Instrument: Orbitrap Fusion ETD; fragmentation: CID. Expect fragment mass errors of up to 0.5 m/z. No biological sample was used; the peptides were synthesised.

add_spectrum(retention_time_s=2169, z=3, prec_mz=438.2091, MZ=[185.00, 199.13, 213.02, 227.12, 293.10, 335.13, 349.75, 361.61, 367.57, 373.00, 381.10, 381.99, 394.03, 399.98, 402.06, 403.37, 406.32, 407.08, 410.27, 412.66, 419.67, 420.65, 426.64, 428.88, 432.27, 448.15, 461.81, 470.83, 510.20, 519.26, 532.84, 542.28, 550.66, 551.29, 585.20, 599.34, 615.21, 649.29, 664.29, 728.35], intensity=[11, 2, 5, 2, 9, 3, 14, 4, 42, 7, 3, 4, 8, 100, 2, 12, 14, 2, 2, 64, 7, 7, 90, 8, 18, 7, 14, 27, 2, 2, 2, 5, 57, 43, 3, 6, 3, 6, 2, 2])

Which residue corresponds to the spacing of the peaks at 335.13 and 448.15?
Gap of 113.02 observed, consistent with residue mass 113.08 for leucine or isoleucine (L/I).

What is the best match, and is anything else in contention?
DPC(+57.02)ELLHLC(+57.02)R
Certainty: very strong, 99%
Also possible: none found

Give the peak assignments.
- a2, 185.00
- b2, 213.02
- y4(2+), 293.10
- y2, 335.13
- y5(2+), 349.75
- y8(3+), 367.57
- b3, 373.00
- y9(3+), 399.98
- y6(2+), 406.32
- p-H2O(3+), 432.27
- y3, 448.15
- y7-H2O(2+), 461.81
- y7(2+), 470.83
- y8(2+), 550.66
- y4, 585.20
- y9(2+), 599.34
- b5, 615.21
- b6, 728.35

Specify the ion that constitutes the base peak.
The peak at m/z 399.98 is assigned to y9(3+), which represents the last 9 residues (PCELLHLCR), charge 3+.

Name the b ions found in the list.
b2, b3, b5 and b6.

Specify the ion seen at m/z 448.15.
The ion at m/z 448.15 is y3, corresponding to the last 3 residues (LCR), charge 1+.

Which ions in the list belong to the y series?
y2, y3, y4, y5, y6, y7, y8 and y9.